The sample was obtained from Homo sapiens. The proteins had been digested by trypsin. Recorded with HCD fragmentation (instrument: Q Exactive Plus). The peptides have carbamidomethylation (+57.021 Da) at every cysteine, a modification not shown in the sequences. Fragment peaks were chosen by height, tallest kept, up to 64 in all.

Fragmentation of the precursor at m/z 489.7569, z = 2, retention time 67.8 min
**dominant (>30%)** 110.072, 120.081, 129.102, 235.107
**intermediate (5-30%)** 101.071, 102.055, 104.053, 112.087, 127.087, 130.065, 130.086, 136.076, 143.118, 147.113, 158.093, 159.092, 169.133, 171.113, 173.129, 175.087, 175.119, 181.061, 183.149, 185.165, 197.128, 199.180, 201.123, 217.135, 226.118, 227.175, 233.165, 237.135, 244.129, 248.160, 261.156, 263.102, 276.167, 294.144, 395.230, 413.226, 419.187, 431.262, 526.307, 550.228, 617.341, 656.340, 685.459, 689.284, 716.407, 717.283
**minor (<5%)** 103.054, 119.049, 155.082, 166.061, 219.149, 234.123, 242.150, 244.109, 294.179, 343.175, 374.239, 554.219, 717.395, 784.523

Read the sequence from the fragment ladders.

The neutral mass is 977.499 Da for the 2+ precursor at m/z 489.7569.

The y series goes from the C-terminus, and its starting value is water plus a proton (19.018):
y1 147.113: +128.095 = K
y2 261.156: +114.043 = N
y3 374.239: +113.083 = L/I
y4 431.262: +57.023 = G
y5 617.341: +186.079 = W
y6 716.407: +99.066 = V
End of the y ladder to MH+: 262.10 = possibly D + F, or M + M

Putting the steps together: <gap 262.10>VWGLNK. This is not a full sequence. Leu and Ile weigh the same, so both are written L.

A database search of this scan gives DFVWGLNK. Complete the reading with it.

DF weighs 262.095, for the gap of 262.10.
Whole peptide: calculated 977.497 Da, measured 977.499.

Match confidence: 99%
What each peak is: y1 = 147.113, y2 = 261.156, y3 = 374.239, y4 = 431.262, y5 = 617.341, y6 = 716.407, b2 = 263.102, y1-H2O = 129.102, y1-NH3 = 130.086, y2-NH3 = 244.129, a2 = 235.107, int. GL-CO = 143.118, int. GL = 171.113, int. WG = 244.109, int. VWG = 343.175, imm(F) = 120.081, imm(W) = 159.092